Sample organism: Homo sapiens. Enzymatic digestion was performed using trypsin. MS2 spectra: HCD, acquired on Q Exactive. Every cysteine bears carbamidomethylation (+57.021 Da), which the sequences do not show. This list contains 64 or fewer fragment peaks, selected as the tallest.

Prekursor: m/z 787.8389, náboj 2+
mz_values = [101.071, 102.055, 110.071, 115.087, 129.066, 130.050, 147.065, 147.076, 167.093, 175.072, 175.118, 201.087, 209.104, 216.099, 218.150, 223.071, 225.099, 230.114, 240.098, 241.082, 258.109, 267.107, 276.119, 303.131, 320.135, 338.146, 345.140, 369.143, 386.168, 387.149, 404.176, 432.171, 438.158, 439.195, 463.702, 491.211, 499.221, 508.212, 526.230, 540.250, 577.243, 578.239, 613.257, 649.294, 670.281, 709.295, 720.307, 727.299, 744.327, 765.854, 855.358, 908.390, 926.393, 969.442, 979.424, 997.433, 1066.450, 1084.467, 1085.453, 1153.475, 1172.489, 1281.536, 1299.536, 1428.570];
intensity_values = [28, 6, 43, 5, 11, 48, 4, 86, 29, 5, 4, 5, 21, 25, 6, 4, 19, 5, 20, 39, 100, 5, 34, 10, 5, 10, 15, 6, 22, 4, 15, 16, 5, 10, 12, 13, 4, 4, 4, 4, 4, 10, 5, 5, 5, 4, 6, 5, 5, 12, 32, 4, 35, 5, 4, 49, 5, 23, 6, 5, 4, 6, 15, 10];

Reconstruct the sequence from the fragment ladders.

The precursor at m/z 787.8389, charge 2+, has a neutral mass of 1573.663 Da.

The y series is read from the C-terminus and starts from water plus a proton (19.018):
y1 147.076: +128.058 = Q
y2 276.119: +129.043 = E
y3 404.176: +128.057 = Q
y4 491.211: +87.035 = S
y5 578.239: +87.028 = S
y7 720.307: +142.068 = maybe A + A
Spacing between the final y ion and MH+: 854.36 = an unread stretch

The b series goes from the N-terminus, and its starting value is a proton (1.007):
b2 209.104: +208.097 = a gap that may be A + H (this step gives no order)
b3 338.146: +129.042 = E
b4 439.195: +101.049 = T
b5 526.230: +87.035 = S
b6 613.257: +87.027 = S
b7 670.281: +57.024 = G
b8 727.299: +57.018 = G
b9 855.358: +128.059 = Q
b10 926.393: +71.035 = A
b11 997.433: +71.040 = A
b12 1084.467: +87.034 = S

The steps fix (208.097 Da)ETSSGGQAASSQEQ, where a mass stands for residues that they leave open.

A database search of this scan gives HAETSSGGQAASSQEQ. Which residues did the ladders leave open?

The gap of 208.097 is HA, calculated 208.096.
Calculated mass 1573.660 Da; observed 1573.663 Da.

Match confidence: 0.99
Explained peaks:
y1+: 147.076
y2+: 276.119
y3+: 404.176
y4+: 491.211
y5+: 578.239
y7+: 720.307
b2+: 209.104
b3+: 338.146
b4+: 439.195
b5+: 526.230
b6+: 613.257
b7+: 670.281
b8+: 727.299
b9+: 855.358
b10+: 926.393
b10++: 463.702
b11+: 997.433
b11++: 499.221
b12+: 1084.467
y1-H2O+: 129.066
y1-NH3+: 130.050
y2-H2O+: 258.109
y3-H2O+: 386.168
y3-NH3+: 387.149
b3-H2O+: 320.135
b5-H2O+: 508.212
b8-H2O+: 709.295
b10-H2O+: 908.390
b11-H2O+: 979.424
b12-H2O+: 1066.450
b13-H2O+: 1153.475
b13-H2O++: 577.243
b14-H2O+: 1281.536
a11+: 969.442
int SS: 175.072
int AE: 201.087
int SQ: 216.099
int AAS: 230.114
int SSQ: 303.131
int SQE: 345.140
int SSQE: 432.171
immonium Q: 101.071
immonium E: 102.055
immonium H: 110.071